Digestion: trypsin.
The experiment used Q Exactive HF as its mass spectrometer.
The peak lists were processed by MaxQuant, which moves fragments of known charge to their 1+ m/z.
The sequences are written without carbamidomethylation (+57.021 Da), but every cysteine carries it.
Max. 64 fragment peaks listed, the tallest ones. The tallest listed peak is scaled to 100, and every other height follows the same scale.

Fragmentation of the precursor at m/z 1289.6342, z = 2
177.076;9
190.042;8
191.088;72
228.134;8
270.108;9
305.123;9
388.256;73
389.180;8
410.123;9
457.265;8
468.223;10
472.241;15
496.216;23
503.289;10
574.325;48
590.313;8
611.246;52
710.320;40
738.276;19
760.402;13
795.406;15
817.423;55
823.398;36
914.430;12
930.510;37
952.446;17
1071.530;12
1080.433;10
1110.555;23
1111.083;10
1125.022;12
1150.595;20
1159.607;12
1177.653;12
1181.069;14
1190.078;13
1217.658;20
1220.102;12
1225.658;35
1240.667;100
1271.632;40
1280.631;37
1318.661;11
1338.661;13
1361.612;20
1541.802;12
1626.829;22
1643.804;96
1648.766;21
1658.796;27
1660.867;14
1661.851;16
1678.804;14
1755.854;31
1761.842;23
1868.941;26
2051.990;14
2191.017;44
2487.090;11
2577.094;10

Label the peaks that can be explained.
m/z 388.256: y4
m/z 503.289: y5 +D
m/z 574.325: y6 +A
m/z 760.402: y7 +W
m/z 817.423: y8 +G
m/z 930.510: y9 +L
m/z 1217.658: y12 +STV
m/z 1626.829: y16
m/z 1755.854: y17 +E
m/z 1868.941: y18 +I
m/z 1110.555: y21 2+ +HDV
m/z 496.216: b5
m/z 611.246: b6 +D
m/z 710.320: b7 +V
m/z 823.398: b8 +I
m/z 952.446: b9 +E
m/z 1361.612: b13
m/z 1648.766: b16 +STV
m/z 1761.842: b17 +L
m/z 2191.017: b21
m/z 1181.069: b23 2+ +GL
m/z 270.108: b3-H2O
m/z 468.223: a5
m/z 795.406: a8
m/z 1280.631: prec-H2O 2+

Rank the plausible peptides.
{"AESAHDVIENSHASTVLGWADGLAK": "almost certain, 99%"}